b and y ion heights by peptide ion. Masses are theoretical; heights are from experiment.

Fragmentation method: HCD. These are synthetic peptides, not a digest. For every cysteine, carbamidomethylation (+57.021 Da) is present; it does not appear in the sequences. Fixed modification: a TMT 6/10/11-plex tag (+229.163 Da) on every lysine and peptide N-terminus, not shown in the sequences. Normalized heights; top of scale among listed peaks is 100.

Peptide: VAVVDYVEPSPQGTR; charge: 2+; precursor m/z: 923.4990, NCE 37
175.119 ... 21 = y1 / 276.167 ... 2 = y2 / 329.239 ... 71 = b1 / 333.188 ... 7 = y3 / 400.276 ... 91 = b2
461.247 ... 1 = y4 / 499.344 ... 67 = b3 / 558.299 ... 18 = y5 / 598.413 ... 24 = b4 / 645.331 ... 3 = y6
713.440 ... 75 = b5 / 742.384 ... 100 = y7 / 871.427 ... 14 = y8 / 876.503 ... 31 = b6 / 970.495 ... 13 = y9
975.571 ... 19 = b7 / 1104.614 ... 24 = b8 / 1133.559 ... 71 = y10 / 1248.585 ... 23 = y11 / 1347.654 ... 24 = y12
1446.722 ... 13 = y13 / 1517.759 ... 27 = y14 / 1671.879 ... 3 = b14

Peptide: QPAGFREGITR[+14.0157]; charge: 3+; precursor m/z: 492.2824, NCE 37
120.081 ... 45 = imm. F / 189.135 ... 73 = y1 / 290.182 ... 11 = y2 / 358.229 ... 100 = b1 / 373.219 ... 4 = y6(2+)
403.266 ... 4 = y3 / 443.758 ... 15 = b6(2+) / 455.282 ... 4 = b2 / 460.288 ... 43 = y4 / 510.783 ... 3 = y9(2+)
526.319 ... 20 = b3 / 536.790 ... 12 = b8(2+) / 559.309 ... 86 = y10(2+) / 583.340 ... 47 = b4 / 589.330 ... 61 = y5
593.333 ... 16 = b9(2+) / 643.856 ... 19 = b10(2+) / 730.409 ... 10 = b5

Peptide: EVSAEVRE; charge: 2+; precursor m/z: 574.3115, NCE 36
148.060 ... 3 = y1 / 304.162 ... 4 = y2 / 359.213 ... 23 = b1 / 403.230 ... 55 = y3 / 458.281 ... 13 = b2
500.785 ... 18 = b7(2+) / 532.273 ... 2 = y4 / 545.313 ... 18 = b3 / 603.310 ... 3 = y5 / 616.350 ... 38 = b4
690.342 ... 12 = y6 / 745.393 ... 100 = b5 / 789.410 ... 27 = y7 / 844.461 ... 15 = b6

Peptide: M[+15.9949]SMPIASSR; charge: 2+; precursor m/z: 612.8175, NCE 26
175.119 ... 72 = y1 / 262.151 ... 12 = y2 / 349.183 ... 12 = y3 / 377.206 ... 72 = b1 / 464.238 ... 16 = b2
595.278 ... 88 = b3 / 630.357 ... 84 = y6 / 761.397 ... 44 = y7 / 805.415 ... 52 = b5 / 848.429 ... 100 = y8
876.452 ... 64 = b6 / 963.484 ... 28 = b7 / 1050.516 ... 36 = b8

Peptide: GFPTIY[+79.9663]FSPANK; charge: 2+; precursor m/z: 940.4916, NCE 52
287.192 ... 100 = b1 / 376.276 ... 14 = y1 / 434.260 ... 48 = b2 / 490.319 ... 9 = y2 / 531.313 ... 5 = b3
561.356 ... 4 = y3 / 632.361 ... 13 = b4 / 658.409 ... 8 = y4 / 745.445 ... 5 = b5

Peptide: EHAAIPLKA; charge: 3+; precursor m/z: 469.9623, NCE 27
248.639 ... 6 = b2(2+) / 284.158 ... 37 = b3(2+) / 319.677 ... 100 = b4(2+) / 329.228 ... 70 = y4(2+) / 359.213 ... 1 = b1
376.219 ... 19 = b5(2+) / 385.771 ... 4 = y5(2+) / 424.745 ... 2 = b6(2+) / 447.313 ... 19 = y2 / 496.272 ... 6 = b2
560.397 ... 9 = y3 / 567.309 ... 5 = b3 / 638.346 ... 33 = b4 / 657.450 ... 66 = y4 / 751.430 ... 18 = b5
770.534 ... 2 = y5

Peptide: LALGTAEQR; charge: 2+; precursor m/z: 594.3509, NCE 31
175.119 ... 31 = y1 / 303.178 ... 100 = y2 / 343.254 ... 36 = b1 / 414.291 ... 30 = b2 / 432.220 ... 2 = y3
503.257 ... 3 = y4 / 527.375 ... 23 = b3 / 584.397 ... 11 = b4 / 604.305 ... 4 = y5 / 661.326 ... 22 = y6
685.445 ... 21 = b5 / 756.482 ... 27 = b6 / 774.410 ... 20 = y7 / 845.448 ... 47 = y8 / 885.524 ... 76 = b7
1013.583 ... 14 = b8

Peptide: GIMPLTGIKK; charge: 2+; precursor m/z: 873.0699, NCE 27
287.192 ... 11 = b1 / 376.276 ... 19 = y1 / 400.276 ... 45 = b2 / 531.316 ... 100 = b3 / 607.915 ... 33 = y7(2+)
628.369 ... 8 = b4 / 673.436 ... 20 = y8(2+) / 685.436 ... 22 = b9(2+) / 729.978 ... 8 = y9(2+) / 733.534 ... 18 = y2
741.453 ... 13 = b5 / 842.501 ... 11 = b6 / 903.639 ... 15 = y4 / 1004.687 ... 12 = y5 / 1012.606 ... 8 = b8
1214.824 ... 68 = y7 / 1345.864 ... 22 = y8

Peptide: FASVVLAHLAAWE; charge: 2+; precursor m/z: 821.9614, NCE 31
334.140 ... 4 = y2 / 377.239 ... 2 = b1 / 448.276 ... 2 = b2 / 527.816 ... 77 = b8(2+) / 535.308 ... 2 = b3
584.358 ... 62 = b9(2+) / 589.298 ... 2 = y5 / 619.877 ... 100 = b10(2+) / 634.376 ... 5 = b4 / 655.395 ... 90 = b11(2+)
733.445 ... 11 = b5 / 748.435 ... 7 = b12(2+) / 797.394 ... 1 = y7 / 846.529 ... 12 = b6 / 917.566 ... 36 = b7
1054.625 ... 4 = b8 / 1167.709 ... 1 = b9

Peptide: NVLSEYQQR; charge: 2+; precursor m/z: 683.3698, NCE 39
175.119 ... 77 = y1 / 303.178 ... 15 = y2 / 344.213 ... 100 = b1 / 431.236 ... 9 = y3 / 443.282 ... 71 = b2
556.366 ... 58 = b3 / 594.299 ... 53 = y4 / 643.398 ... 41 = b4 / 723.342 ... 9 = y5 / 772.440 ... 93 = b5
810.374 ... 32 = y6 / 923.458 ... 38 = y7 / 935.504 ... 20 = b6 / 1022.527 ... 23 = y8 / 1063.562 ... 9 = b7

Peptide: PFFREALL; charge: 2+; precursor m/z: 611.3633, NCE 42
132.102 ... 29 = y1 / 245.186 ... 26 = y2 / 389.234 ... 49 = b4(2+) / 453.755 ... 43 = b5(2+) / 474.291 ... 100 = b2
489.274 ... 29 = b6(2+) / 545.816 ... 17 = b7(2+) / 601.367 ... 11 = y5 / 621.360 ... 57 = b3 / 748.435 ... 19 = y6
895.504 ... 19 = y7 / 906.503 ... 11 = b5

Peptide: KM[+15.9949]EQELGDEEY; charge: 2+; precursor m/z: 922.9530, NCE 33
182.081 ... 15 = y1 / 311.124 ... 5 = y2 / 560.807 ... 61 = b5(2+) / 587.428 ... 18 = b1 / 617.349 ... 40 = b6(2+)
645.860 ... 15 = b7(2+) / 703.374 ... 100 = b8(2+) / 725.299 ... 5 = y6 / 734.464 ... 2 = b2 / 767.895 ... 48 = b9(2+)
832.416 ... 47 = b10(2+) / 863.506 ... 3 = b3 / 991.565 ... 3 = b4 / 1120.607 ... 6 = b5 / 1233.691 ... 3 = b6
1405.740 ... 2 = b8

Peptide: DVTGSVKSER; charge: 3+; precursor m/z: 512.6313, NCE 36
175.119 ... 64 = y1 / 345.197 ... 23 = b1 / 374.729 ... 5 = y4(2+) / 391.194 ... 5 = y3 / 444.266 ... 15 = b2
467.780 ... 5 = y6(2+) / 545.313 ... 10 = b3 / 546.814 ... 17 = y8(2+) / 573.350 ... 36 = b7(2+) / 596.348 ... 49 = y9(2+)
602.335 ... 17 = b4 / 616.866 ... 25 = b8(2+) / 681.387 ... 68 = b9(2+) / 689.367 ... 100 = b5 / 788.435 ... 7 = b6
991.573 ... 10 = y7 / 1092.621 ... 5 = y8

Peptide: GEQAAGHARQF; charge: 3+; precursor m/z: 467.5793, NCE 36
166.086 ... 6 = y1 / 287.192 ... 8 = b1 / 329.675 ... 24 = y5(2+) / 358.185 ... 9 = y6(2+) / 393.704 ... 4 = y7(2+)
416.234 ... 38 = b2 / 450.246 ... 10 = y3 / 521.283 ... 52 = y4 / 544.293 ... 100 = b3 / 554.296 ... 6 = b9(2+)
615.330 ... 62 = b4 / 658.342 ... 27 = y5 / 686.367 ... 15 = b5 / 715.363 ... 62 = y6 / 743.389 ... 30 = b6
786.401 ... 33 = y7 / 857.438 ... 14 = y8